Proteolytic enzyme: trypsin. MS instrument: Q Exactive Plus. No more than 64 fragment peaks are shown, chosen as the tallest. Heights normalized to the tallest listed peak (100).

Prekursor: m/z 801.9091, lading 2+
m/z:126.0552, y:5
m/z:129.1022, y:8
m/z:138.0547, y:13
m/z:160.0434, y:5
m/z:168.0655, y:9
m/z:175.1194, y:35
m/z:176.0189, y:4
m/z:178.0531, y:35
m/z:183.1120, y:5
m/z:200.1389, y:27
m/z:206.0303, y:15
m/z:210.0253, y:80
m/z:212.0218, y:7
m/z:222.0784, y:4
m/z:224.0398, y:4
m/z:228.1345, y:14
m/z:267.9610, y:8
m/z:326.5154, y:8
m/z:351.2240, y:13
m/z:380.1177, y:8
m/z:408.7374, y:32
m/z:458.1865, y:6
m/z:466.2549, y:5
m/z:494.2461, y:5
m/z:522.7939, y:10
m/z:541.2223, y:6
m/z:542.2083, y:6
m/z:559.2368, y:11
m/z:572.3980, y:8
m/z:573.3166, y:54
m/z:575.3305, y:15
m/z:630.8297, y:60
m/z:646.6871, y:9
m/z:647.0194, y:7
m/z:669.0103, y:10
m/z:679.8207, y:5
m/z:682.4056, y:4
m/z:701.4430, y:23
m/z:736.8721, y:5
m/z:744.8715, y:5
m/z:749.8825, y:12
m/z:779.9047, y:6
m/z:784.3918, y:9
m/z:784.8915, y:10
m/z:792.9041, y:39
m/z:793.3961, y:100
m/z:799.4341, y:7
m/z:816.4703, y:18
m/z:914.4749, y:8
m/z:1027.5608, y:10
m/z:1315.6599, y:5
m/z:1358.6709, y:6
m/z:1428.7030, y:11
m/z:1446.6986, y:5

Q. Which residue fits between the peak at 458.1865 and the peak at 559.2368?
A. Between the peaks lies a gap of 101.0503, matching threonine (T), for which the residue mass is 101.0477.

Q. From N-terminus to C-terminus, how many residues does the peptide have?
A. Number of residues: 13.

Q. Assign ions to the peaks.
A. y1+ at 175.1194, y4+ at 572.3980, y5+ at 701.4430, y6+ at 816.4703, y6++ at 408.7374, y7++ at 466.2549, y8++ at 522.7939, y9++ at 573.3166, y10++ at 630.8297, b2+ at 228.1345, b4+ at 458.1865, b5+ at 559.2368, b12+ at 1428.7030, y6-NH3+ at 799.4341, y7-NH3+ at 914.4749, y8-NH3+ at 1027.5608, y11-NH3+ at 1358.6709, b5-H2O+ at 541.2223, b5-NH3+ at 542.2083, a2+ at 200.1389, parent-H2O++ at 792.9041, parent-NH3++ at 793.3961

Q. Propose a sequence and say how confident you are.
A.
1. NLDDTIDDEKLRR: 0.99